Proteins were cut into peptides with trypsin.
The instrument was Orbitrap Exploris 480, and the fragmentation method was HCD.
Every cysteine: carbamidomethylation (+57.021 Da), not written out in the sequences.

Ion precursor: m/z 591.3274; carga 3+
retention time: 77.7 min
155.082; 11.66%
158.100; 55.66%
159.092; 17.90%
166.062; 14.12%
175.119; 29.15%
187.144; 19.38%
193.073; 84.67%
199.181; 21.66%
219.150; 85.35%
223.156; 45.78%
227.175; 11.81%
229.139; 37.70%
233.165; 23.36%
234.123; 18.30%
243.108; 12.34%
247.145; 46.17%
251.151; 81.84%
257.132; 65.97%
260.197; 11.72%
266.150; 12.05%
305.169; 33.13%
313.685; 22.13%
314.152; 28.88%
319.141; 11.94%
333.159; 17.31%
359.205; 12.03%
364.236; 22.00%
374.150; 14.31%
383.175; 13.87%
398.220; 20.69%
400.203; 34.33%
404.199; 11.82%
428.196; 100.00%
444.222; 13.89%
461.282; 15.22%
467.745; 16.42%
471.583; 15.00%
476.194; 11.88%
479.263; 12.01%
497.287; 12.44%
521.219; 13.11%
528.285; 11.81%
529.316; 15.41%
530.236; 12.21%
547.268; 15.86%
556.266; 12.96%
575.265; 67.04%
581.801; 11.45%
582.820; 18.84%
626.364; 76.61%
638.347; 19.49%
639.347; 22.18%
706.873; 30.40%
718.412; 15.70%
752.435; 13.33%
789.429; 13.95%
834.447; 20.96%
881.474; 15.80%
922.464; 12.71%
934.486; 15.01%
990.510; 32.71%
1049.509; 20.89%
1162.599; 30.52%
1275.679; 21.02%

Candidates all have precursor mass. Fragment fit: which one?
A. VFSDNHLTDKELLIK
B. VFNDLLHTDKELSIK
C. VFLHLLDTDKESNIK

Answer: C (VFLHLLDTDKESNIK).

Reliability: 99%
Assigned peaks:
- a2, 219.150
- b2, 247.145
- y10, 1162.599
- y12²⁺, 706.873
- internal LHL, 364.236
- y11, 1275.679
- y9, 1049.509
- internal FLH, 398.220
- y11²⁺, 638.347
- b10-H2O²⁺, 582.820
- y8²⁺, 467.745
- y6, 718.412
- y8, 934.486
- y12³⁺, 471.583
- b4, 497.287
- internal HLLD, 479.263
- y2, 260.197
- y10²⁺, 581.801